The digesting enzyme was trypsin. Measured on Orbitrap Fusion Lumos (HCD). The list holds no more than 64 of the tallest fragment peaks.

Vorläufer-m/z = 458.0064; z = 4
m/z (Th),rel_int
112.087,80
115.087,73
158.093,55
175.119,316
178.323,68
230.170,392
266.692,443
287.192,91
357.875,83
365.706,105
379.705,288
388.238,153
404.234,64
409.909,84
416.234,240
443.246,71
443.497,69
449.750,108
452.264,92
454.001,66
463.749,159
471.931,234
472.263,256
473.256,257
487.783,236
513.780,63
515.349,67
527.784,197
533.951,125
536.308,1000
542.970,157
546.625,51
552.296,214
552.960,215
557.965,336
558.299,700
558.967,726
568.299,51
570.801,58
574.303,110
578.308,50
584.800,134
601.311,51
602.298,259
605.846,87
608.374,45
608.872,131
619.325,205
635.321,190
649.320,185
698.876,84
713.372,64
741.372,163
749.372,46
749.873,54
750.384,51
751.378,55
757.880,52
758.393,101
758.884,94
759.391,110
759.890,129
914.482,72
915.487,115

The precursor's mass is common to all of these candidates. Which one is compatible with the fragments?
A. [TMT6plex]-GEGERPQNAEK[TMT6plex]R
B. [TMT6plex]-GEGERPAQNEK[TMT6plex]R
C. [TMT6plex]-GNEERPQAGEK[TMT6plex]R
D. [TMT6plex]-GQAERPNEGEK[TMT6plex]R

Final answer: B, [TMT6plex]-GEGERPAQNEK[TMT6plex]R. The b and y ions that match come to 16 for A, 18 for B, 6 for C and 7 for D.

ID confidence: 0.99
Fragment annotation: 536.308 = y7^2+, 266.692 = y2^2+, 230.170 = cleaved tag, 175.119 = y1, 379.705 = b5^2+, 602.298 = b4, 473.256 = b3, 472.263 = y10^3+ M+1, 416.234 = b2, 487.783 = y6^2+, 471.931 = y10^3+, 649.320 = b10^2+, 741.372 = b5-NH3, 463.749 = b7^2+, 388.238 = y4^2+, 584.800 = b9^2+, 574.303 = a4, 758.393 = b5, 452.264 = y5^2+, 287.192 = b1, 605.846 = y8-NH3^2+, 698.876 = y10-NH3^2+, 409.909 = y8^3+, 357.875 = y7^3+, 112.087 = imm R-NH3, 515.349 = y2-NH3, 158.093 = y1-NH3